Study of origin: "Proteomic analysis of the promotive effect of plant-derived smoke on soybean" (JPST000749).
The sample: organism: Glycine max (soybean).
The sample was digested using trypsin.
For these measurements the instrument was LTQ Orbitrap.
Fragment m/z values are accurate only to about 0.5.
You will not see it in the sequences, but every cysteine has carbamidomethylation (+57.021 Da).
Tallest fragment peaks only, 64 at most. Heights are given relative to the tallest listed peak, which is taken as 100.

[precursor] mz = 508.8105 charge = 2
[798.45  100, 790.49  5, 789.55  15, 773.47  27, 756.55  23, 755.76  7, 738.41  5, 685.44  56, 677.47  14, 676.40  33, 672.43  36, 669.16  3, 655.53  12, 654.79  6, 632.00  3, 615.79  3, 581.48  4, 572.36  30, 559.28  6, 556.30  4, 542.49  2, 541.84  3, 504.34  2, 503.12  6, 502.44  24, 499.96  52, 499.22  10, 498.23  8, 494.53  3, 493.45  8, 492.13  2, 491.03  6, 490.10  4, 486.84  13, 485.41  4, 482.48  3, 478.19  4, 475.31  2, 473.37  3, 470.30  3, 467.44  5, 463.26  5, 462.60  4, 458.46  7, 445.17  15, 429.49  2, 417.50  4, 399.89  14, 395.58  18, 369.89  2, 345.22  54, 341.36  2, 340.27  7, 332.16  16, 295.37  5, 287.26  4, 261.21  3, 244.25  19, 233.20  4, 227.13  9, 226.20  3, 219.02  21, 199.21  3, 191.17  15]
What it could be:
1) AFLINLTPK	almost certain
PTMs: none | Calculated mass: 1015.6066 Da | Precursor mass error: -0.2 ppm | Explained intensity: 59% | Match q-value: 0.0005 | Measured neutral mass: 1015.606 Da
Annotation:
| m/z | ion |
|---|---|
| 191.17 | a2+ |
| 219.02 | b2+ |
| 226.20 | y2-H2O+ |
| 227.13 | y2-NH3+ |
| 244.25 | y2+ |
| 332.16 | b3+ |
| 345.22 | y3+ |
| 399.89 | y7++ |
| 445.17 | b4+ |
| 499.96 | parent-H2O++ |
| 559.28 | b5+ |
| 572.36 | y5+ |
| 672.43 | b6+ |
| 685.44 | y6+ |
| 773.47 | b7+ |
| 798.45 | y7+ |